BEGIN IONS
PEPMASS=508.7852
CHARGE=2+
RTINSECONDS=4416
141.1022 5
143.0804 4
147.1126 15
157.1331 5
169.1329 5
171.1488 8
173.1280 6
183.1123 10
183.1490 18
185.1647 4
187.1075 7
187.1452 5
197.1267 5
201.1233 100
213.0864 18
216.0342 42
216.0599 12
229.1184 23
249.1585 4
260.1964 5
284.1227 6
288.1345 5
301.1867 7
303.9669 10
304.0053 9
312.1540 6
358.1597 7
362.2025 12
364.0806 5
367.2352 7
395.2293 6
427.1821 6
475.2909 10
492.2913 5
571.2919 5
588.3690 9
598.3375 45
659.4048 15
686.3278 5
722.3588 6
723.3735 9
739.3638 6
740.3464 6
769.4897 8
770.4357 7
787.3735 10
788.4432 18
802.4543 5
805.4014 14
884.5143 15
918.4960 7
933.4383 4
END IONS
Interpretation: DLEALLSQK (99%)
PTMs: none | Formula: C44H77N11O16 | Monoisotopic mass: 1015.5550 Da | Precursor mass error: +0.9 ppm | Share of listed intensity explained: 38% | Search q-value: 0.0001 | Protein's organism: Bos taurus | Order taken from the database: D1-L2, S7-Q8
Fragment matches: 201.1233 [a2]; 229.1184 [b2]; 788.4432 [y7]; 659.4048 [y6]; 884.5143 [y8-NH3]; 147.1126 [y1]; 362.2025 [y3]; 475.2909 [y4]; 588.3690 [y5]; 358.1597 [b3]; 770.4357 [y7-H2O]

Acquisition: The sample under study is from Bos taurus. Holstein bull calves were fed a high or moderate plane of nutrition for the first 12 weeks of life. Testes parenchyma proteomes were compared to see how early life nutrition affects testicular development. Testis tissue homogenized, digested with PreOmics iST kit; label-free DDA on Q Exactive HF-X with M-Class UPLC, C18 column, 85 min gradient. Conditions of this sample: material: testes parenchyma. Digestion was done with trypsin. Fragmentation technique: HCD.